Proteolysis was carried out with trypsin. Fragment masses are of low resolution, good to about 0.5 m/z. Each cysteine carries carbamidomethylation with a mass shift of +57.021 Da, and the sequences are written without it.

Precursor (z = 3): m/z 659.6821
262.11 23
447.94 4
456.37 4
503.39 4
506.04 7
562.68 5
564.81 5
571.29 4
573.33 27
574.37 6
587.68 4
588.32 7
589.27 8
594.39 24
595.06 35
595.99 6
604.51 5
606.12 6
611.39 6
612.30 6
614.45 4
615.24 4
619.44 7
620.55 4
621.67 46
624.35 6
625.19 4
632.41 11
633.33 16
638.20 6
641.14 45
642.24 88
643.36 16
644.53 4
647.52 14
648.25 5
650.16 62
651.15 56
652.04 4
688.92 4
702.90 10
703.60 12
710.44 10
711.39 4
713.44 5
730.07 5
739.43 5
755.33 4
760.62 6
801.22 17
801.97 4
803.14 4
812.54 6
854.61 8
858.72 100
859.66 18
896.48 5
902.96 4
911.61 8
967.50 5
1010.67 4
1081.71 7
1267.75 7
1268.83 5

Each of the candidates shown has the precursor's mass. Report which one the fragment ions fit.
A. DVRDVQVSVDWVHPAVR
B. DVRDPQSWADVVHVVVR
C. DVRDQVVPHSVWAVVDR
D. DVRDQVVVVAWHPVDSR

(D)
The counts of b and y ions that match are 4 for A, 2 for B, 4 for C and 18 for D.

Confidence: very strong, 99%
Peaks accounted for:
y2: 262.11
b8++: 456.37
b9++: 506.04
y5: 573.33
y5 iso1: 574.37
b5: 614.45
y16+++: 621.67
y11++: 633.33
b12++: 702.90
y6: 710.44
y6 iso1: 711.39
b6: 713.44
b14++: 801.22
b7: 812.54
b15++: 858.72
y7: 896.48
b8: 911.61
y8: 967.50
b9: 1010.67
b10: 1081.71
b11: 1267.75
b11 iso1: 1268.83